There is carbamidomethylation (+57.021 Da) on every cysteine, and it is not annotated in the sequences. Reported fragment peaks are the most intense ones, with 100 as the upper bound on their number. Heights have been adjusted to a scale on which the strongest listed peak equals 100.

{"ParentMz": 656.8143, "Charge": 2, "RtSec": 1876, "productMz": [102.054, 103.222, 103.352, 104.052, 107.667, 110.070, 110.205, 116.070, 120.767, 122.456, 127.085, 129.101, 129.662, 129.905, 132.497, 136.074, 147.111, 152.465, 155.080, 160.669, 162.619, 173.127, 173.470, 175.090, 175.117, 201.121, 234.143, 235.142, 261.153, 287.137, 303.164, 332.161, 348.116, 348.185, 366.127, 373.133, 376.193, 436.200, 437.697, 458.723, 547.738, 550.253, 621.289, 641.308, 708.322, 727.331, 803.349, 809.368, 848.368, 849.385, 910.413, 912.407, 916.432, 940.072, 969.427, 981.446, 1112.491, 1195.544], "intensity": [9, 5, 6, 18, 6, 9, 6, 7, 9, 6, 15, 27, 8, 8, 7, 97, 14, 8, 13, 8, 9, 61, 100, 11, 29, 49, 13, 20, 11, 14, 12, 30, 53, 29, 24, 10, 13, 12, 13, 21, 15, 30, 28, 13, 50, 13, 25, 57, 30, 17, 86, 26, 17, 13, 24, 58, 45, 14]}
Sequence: SLMATTSASSSNR [99%]
Mods: none; Formula: C50H89N17O22S; Measured neutral mass: 1311.614 Da
Peak identities: 104.052 -> immonium M; 173.127 -> a2; 175.117 -> y1; 201.121 -> b2; 332.161 -> b3; 376.193 -> y3; 547.738 -> y11-H2O²⁺; 550.253 -> y5; 621.289 -> y6; 708.322 -> y7; 809.368 -> y8; 910.413 -> y9; 981.446 -> y10; 1112.491 -> y11

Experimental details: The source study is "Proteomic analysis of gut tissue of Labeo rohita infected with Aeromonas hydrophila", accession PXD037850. Taxonomy: Labeo rohita. Peptides were produced with trypsin as the protease. These are HCD spectra acquired on Orbitrap Fusion.